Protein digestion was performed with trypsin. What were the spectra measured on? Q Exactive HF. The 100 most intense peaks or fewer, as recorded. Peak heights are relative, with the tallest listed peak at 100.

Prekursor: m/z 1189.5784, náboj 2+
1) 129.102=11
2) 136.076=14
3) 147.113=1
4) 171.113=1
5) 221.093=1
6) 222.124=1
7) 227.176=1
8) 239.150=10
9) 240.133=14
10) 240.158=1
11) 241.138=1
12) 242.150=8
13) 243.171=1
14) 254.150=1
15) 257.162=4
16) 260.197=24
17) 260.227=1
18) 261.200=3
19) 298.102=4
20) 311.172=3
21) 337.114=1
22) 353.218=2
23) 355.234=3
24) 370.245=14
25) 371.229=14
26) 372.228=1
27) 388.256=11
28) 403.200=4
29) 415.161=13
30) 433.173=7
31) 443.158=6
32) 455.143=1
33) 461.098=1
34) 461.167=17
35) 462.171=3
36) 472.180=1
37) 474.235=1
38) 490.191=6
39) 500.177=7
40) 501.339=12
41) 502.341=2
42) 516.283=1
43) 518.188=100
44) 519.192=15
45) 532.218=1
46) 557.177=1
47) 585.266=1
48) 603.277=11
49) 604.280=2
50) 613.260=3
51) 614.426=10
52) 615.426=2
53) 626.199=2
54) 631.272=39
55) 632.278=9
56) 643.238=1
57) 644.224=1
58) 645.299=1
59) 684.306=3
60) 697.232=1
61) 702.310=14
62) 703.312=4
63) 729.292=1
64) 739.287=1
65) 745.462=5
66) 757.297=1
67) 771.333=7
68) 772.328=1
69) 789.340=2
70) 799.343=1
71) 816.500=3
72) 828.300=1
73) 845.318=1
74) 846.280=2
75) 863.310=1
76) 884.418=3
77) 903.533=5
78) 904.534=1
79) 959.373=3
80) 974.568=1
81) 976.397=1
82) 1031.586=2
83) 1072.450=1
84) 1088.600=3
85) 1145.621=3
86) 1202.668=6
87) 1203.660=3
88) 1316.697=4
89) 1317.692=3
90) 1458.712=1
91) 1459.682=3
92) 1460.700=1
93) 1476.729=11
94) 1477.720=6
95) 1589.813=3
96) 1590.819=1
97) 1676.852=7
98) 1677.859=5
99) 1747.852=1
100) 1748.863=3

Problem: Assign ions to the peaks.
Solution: 136.076 = Y immonium; 171.113 = GL internal; 221.093 = YG internal; 227.176 = LI internal; 242.150 = IQ internal; 243.171 = y2-NH3; 257.162 = QK internal; 260.197 = y2; 261.200 = y2 M+1; 298.102 = b3; 355.234 = LIQ internal; 370.245 = y3-H2O; 371.229 = y3-NH3; 388.256 = y3; 403.200 = SAML internal; 433.173 = a4; 443.158 = b4-H2O; 461.167 = b4; 462.171 = b4 M+1; 490.191 = a5; 500.177 = b5-H2O; 501.339 = y4; 502.341 = y4 M+1; 518.188 = b5; 519.192 = b5 M+1; 603.277 = a6; 604.280 = a6 M+1; 613.260 = b6-H2O; 614.426 = y5; 615.426 = y5 M+1; 631.272 = b6; 632.278 = b6 M+1; 702.310 = b7; 703.312 = b7 M+1; 745.462 = y6; 771.333 = b8-H2O; 789.340 = b8; 816.500 = y7; 884.418 = b9-H2O; 903.533 = y8; 904.534 = y8 M+1; 974.568 = y9; 1031.586 = y10; 1316.697 = y14; 1317.692 = y14 M+1; 1458.712 = y15-H2O; 1476.729 = y15; 1477.720 = y15 M+1; 1589.813 = y16; 1590.819 = y16 M+1; 1676.852 = y17; 1677.859 = y17 M+1

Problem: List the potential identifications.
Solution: [Gln->pyro-Glu]-QGEYGLASIC[Carbamidomethyl]NGGGGASAMLIQKL - 0.99

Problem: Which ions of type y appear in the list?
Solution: y2, y3, y4, y5, y6, y7, y8, y9, y10, y14, y15, y16 and y17.

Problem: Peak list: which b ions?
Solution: b3, b4, b5, b6, b7 and b8.

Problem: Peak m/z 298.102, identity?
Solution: That peak, m/z 298.102, is b3: the first 3 residues (QGE), charge 1+.

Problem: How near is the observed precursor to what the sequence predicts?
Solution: Theory gives m/z 1189.5776; the error is then +0.7 ppm.